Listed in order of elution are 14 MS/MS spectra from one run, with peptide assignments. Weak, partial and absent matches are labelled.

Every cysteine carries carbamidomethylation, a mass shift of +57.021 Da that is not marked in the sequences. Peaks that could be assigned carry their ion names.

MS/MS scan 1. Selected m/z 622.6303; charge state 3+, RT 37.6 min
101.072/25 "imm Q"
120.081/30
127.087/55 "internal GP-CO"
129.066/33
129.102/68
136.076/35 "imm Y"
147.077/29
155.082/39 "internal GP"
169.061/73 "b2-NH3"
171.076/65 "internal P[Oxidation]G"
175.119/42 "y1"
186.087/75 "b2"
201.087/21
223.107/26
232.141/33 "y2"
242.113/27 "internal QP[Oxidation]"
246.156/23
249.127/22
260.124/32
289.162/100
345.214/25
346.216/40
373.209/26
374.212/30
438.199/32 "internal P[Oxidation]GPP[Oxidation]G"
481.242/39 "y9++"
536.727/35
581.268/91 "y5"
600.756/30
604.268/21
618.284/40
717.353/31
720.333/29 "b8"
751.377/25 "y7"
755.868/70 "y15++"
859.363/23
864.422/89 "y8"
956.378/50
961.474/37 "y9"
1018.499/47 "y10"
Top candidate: GQP[Oxidation]GPP[Oxidation]GPQGPP[Oxidation]GIGYEGR
Est. probability: 65%
Neutral mass: 1864.869 Da

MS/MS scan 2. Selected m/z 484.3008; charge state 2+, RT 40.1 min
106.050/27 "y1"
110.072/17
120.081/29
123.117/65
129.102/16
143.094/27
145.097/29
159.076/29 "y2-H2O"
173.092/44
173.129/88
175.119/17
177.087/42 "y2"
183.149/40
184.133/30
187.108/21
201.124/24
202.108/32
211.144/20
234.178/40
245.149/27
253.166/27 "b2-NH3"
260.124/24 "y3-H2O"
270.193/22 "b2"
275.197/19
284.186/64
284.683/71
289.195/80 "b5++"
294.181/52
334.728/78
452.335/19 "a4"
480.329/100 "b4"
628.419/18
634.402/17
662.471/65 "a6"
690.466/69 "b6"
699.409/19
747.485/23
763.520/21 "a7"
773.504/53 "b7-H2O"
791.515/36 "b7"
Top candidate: LRPIPITAS
Est. probability: 99%
PTMs: none
Theoretical neutral mass: 966.5862 Da
Bond coverage: 6 of 8
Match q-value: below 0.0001
Neutral mass: 966.587 Da

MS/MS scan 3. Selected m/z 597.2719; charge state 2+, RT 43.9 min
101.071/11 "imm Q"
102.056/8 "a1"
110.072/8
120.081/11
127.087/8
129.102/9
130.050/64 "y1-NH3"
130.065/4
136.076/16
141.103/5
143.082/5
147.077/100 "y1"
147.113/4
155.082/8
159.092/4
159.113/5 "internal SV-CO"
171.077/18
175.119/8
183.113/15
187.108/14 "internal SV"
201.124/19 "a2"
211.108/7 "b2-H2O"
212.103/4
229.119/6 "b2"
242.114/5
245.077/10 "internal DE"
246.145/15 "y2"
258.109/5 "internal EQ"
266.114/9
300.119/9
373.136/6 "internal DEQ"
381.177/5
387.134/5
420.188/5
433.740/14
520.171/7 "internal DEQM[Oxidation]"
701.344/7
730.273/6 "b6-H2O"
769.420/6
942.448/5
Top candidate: EVDEQM[Oxidation]LSVQ
Est. probability: 45%
Neutral mass: 1192.529 Da

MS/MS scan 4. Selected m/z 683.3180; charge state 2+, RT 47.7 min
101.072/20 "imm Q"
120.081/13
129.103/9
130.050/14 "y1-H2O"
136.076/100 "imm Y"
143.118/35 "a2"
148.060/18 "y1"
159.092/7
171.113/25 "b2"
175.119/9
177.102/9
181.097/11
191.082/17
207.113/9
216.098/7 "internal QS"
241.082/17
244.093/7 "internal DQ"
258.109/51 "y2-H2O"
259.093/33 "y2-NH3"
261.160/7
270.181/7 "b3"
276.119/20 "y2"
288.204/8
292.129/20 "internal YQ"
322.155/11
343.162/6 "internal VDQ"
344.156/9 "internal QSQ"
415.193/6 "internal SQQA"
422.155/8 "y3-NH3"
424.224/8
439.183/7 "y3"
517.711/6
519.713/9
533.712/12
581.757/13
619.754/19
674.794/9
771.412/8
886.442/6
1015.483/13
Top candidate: GIVDQSQQAYQE
Est. probability: 85%
PTMs: none
Theoretical neutral mass: 1364.6208 Da
Bond coverage: 5 of 11
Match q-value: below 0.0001
Neutral mass: 1364.621 Da

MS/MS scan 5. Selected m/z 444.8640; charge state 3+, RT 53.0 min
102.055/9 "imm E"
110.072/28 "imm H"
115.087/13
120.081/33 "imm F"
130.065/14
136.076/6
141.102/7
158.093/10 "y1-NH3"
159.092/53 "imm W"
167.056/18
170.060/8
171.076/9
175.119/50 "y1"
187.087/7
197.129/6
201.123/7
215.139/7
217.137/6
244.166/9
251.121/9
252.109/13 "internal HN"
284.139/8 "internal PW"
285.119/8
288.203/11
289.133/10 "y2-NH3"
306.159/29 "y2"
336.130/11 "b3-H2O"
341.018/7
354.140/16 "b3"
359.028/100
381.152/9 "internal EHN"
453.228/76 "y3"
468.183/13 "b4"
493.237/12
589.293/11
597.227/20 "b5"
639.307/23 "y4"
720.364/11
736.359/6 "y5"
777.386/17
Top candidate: SEHNEPWFMR
Est. probability: 99%
PTMs: none
Theoretical neutral mass: 1331.5717 Da
Bond coverage: 7 of 9
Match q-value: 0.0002
Neutral mass: 1331.570 Da

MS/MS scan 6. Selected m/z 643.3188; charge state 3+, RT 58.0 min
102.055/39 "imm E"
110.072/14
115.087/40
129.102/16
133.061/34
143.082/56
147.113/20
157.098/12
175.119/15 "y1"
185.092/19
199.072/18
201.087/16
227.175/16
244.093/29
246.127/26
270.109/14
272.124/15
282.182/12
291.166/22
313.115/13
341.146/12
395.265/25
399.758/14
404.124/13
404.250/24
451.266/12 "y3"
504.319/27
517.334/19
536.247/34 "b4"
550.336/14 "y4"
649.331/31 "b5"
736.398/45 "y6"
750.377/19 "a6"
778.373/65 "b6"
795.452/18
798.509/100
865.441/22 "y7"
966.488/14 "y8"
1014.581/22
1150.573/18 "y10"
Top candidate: RYSEIEPSTEGEVIYR
Est. probability: 99%
PTMs: none
Theoretical neutral mass: 1926.9323 Da
Bond coverage: 9 of 15
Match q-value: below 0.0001
Neutral mass: 1926.935 Da

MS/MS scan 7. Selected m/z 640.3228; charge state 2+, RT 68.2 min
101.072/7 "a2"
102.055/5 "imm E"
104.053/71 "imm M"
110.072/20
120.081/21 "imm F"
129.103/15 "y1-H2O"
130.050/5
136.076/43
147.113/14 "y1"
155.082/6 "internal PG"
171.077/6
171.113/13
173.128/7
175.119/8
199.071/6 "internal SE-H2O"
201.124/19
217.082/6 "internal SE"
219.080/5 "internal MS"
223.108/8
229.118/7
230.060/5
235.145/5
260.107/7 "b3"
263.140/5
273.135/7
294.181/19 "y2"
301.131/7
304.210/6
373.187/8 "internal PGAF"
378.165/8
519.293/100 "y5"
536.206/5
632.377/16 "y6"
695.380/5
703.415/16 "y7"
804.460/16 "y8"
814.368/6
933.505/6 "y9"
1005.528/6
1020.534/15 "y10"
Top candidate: AGMSETALPGAFK
Est. probability: 99%
PTMs: none
Theoretical neutral mass: 1278.6278 Da
Bond coverage: 8 of 12
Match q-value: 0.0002
Neutral mass: 1278.631 Da

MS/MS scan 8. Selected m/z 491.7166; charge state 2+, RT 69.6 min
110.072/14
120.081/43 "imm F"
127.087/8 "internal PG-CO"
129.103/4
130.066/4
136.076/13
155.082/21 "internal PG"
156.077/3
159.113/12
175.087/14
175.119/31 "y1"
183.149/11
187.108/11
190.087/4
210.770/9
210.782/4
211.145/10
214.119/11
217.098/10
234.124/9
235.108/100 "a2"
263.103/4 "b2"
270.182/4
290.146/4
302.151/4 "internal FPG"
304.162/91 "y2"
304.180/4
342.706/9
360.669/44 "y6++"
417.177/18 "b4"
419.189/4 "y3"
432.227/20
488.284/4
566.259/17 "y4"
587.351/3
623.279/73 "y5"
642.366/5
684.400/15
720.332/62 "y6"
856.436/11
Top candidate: DFPGFDER
Est. probability: 99%
PTMs: none
Theoretical neutral mass: 981.4192 Da
Bond coverage: 6 of 7
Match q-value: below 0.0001
Neutral mass: 981.419 Da

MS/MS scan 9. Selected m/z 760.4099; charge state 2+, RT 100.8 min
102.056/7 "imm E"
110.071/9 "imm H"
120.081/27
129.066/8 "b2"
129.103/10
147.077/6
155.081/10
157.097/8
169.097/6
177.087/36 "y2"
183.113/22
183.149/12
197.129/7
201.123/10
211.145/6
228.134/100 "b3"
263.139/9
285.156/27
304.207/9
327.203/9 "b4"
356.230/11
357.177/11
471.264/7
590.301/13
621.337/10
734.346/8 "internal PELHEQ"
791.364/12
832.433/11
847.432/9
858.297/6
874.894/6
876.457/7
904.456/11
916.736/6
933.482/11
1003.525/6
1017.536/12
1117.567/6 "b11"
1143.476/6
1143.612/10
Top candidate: AGVVGPELHEQLLSA
Est. probability: 60%
Neutral mass: 1518.805 Da

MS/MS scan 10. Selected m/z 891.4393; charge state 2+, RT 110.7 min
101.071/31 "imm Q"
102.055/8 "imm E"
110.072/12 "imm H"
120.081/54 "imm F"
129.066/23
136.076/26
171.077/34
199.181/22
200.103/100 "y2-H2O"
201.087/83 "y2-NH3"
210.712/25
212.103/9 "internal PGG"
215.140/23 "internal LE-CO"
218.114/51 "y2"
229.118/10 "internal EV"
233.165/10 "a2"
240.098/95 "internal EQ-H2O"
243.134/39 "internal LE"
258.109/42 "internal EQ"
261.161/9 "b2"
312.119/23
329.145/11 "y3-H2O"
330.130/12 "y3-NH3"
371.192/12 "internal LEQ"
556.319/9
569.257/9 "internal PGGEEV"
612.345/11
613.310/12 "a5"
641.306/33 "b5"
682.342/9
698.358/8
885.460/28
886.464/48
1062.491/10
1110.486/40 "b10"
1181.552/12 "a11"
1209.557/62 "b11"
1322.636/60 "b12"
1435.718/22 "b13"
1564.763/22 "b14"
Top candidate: FLNEHPGGEEVLLEQA
Est. probability: 90%
PTMs: none
Theoretical neutral mass: 1780.8632 Da
Bond coverage: 7 of 15
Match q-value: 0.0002
Neutral mass: 1780.864 Da

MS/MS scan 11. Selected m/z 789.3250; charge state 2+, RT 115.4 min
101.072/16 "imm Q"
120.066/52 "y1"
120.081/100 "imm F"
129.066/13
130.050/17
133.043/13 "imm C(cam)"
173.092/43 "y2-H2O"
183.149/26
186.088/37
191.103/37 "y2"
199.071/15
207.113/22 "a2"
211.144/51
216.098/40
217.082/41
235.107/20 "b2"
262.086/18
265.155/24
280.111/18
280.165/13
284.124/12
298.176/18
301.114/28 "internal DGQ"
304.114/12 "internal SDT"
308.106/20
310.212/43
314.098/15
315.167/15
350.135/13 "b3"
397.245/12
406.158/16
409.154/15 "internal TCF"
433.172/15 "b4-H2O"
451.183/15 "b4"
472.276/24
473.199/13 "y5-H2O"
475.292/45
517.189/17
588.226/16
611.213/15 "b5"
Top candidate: FSDTCFLDTDGQAT
Est. probability: 90%
PTMs: only the fixed ones
Theoretical neutral mass: 1576.6352 Da
Bond coverage: 6 of 13
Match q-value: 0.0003
Neutral mass: 1576.635 Da

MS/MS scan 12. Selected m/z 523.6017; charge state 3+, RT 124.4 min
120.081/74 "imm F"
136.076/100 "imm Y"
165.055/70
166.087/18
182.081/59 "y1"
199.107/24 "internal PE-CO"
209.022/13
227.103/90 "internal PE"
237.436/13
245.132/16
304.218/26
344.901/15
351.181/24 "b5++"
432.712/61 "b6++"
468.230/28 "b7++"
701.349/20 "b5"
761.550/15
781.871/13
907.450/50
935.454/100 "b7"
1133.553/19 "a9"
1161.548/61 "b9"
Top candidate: RHPYFYAPELLY
Est. probability: 90%
PTMs: none
Theoretical neutral mass: 1567.7823 Da
Bond coverage: 5 of 11
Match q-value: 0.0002
Neutral mass: 1567.783 Da

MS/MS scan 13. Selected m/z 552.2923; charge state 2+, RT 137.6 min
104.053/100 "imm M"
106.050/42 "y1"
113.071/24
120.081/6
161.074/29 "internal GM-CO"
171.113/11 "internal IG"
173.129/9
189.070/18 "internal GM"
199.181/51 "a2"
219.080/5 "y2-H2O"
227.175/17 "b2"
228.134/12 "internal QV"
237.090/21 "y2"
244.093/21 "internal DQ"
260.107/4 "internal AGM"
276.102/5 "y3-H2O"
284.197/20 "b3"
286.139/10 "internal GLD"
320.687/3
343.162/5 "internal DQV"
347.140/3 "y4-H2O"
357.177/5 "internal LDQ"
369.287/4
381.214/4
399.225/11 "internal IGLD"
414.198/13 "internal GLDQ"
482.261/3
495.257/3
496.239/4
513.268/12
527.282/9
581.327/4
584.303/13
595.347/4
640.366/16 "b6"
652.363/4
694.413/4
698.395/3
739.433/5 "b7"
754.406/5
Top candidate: IIGLDQVAGMS
Est. probability: 98%
PTMs: none
Theoretical neutral mass: 1102.5692 Da
Bond coverage: 6 of 10
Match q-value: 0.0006
Neutral mass: 1102.570 Da

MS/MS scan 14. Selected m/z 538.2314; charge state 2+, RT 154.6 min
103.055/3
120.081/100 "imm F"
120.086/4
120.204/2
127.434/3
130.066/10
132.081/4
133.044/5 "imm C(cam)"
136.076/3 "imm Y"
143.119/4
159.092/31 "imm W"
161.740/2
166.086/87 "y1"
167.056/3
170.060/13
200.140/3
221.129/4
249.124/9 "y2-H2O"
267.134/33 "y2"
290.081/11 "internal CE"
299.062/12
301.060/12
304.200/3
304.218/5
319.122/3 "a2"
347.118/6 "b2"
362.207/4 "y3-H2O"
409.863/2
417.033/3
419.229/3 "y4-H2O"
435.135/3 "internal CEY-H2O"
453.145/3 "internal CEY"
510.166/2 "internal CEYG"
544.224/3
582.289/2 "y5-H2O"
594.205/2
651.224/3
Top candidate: WCEYGLTF
Est. probability: 30%
Neutral mass: 1074.448 Da

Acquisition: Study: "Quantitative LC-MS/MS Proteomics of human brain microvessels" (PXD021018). The sample is from Homo sapiens. Experimental condition: material: brain microvessels; extract: tryptic peptides (FASP). The protease here was trypsin. Spectra were acquired by HCD fragmentation; the instrument was Q Exactive HF.